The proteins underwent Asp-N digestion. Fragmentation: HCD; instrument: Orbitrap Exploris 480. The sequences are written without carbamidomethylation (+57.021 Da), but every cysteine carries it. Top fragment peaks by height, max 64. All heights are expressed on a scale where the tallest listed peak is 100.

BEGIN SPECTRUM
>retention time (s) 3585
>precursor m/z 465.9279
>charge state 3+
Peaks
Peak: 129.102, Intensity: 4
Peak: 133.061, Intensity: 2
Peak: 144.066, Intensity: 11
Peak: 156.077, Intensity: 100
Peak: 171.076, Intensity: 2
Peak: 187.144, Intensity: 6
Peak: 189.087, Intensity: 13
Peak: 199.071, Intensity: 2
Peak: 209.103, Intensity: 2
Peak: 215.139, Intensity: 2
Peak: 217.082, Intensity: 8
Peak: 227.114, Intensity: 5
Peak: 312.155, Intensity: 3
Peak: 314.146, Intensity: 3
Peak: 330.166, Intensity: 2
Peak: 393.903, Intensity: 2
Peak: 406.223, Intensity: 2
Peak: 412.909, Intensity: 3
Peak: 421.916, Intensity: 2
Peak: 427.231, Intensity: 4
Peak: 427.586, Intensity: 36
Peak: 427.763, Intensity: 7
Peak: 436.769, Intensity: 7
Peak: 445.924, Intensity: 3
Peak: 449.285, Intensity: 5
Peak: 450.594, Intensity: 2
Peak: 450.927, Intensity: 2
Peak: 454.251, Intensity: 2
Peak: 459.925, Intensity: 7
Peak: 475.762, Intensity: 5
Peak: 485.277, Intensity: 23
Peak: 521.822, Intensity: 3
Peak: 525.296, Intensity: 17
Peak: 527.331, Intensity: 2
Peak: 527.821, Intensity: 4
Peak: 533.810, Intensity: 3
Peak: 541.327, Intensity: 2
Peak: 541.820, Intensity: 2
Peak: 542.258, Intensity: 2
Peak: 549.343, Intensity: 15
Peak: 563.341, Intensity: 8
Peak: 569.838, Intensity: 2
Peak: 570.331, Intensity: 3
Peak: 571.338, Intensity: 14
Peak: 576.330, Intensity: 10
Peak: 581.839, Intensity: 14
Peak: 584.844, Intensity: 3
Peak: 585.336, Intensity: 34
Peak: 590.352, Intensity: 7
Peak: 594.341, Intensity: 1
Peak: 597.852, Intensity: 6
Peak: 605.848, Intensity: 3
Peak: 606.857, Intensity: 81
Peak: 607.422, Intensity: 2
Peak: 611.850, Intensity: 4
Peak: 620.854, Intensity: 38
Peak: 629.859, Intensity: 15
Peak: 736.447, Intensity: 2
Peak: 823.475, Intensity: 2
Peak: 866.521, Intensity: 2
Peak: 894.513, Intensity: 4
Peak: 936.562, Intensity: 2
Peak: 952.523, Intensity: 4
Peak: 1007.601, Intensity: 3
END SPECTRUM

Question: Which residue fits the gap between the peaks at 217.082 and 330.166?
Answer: The observed gap, 113.084, agrees with the residue mass of leucine or isoleucine (L/I), 113.084.

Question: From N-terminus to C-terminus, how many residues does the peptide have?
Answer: Residue count: 12.

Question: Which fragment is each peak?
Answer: 156.08 y(1) | 620.85 b(11)^2 | 427.59 y(11)^3 | 585.34 b(5) | 485.28 b(8)^2 | 525.30 y(9)-NH3^2 | 581.84 y(10)-NH3^2 | 189.09 a(2) | 576.33 b(10)-H2O^2 | 217.08 b(2) | 459.93 p-H2O^3 | 427.76 b(7)^2 | 590.35 y(10)^2 | 187.14 int TL-CO | 227.11 y(2) | 475.76 y(8)-NH3^2 | 611.85 b(11)-H2O^2 | 427.23 y(4) | 952.52 b(8)-NH3 | 533.81 y(9)^2 | 312.16 b(3)-H2O | 314.15 y(3) | 199.07 b(2)-H2O | 542.26 y(5) | 215.14 int TL | 406.22 y(7)^2 | 393.90 y(10)^3 | 330.17 b(3) | 209.10 y(2)-H2O | 541.82 b(9)^2

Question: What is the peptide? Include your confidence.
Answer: DTLVRLRDLSAH - 99%